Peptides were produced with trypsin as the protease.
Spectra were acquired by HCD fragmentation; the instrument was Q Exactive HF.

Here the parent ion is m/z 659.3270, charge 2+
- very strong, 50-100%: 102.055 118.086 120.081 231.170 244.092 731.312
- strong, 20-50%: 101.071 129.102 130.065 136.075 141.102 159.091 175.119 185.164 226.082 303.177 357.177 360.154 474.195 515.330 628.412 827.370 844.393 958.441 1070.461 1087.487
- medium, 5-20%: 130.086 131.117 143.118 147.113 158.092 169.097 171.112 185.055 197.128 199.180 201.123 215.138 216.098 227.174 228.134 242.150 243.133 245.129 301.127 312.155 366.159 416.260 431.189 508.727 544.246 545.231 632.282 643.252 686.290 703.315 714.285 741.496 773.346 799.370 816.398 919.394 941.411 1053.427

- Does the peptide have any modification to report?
  No, none.

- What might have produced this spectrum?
  APFDNWLNELV
Confidence: almost certain

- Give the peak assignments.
  102.055 imm E, 118.086 y1, 120.081 imm F, 141.102 a2, 159.091 imm W, 169.097 b2, 231.170 y2, 357.177 int LNE, 360.154 int PFD, 431.189 b4, 474.195 int PFDN, 545.231 b5, 703.315 a6, 714.285 b6-NH3, 731.312 b6, 816.398 a7, 827.370 b7-NH3, 844.393 b7, 941.411 b8-NH3, 958.441 b8, 1070.461 b9-NH3, 1087.487 b9

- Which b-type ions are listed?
  b2, b4, b5, b6, b7, b8 and b9.

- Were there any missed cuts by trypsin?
  None were missed.

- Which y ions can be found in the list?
  y1 and y2.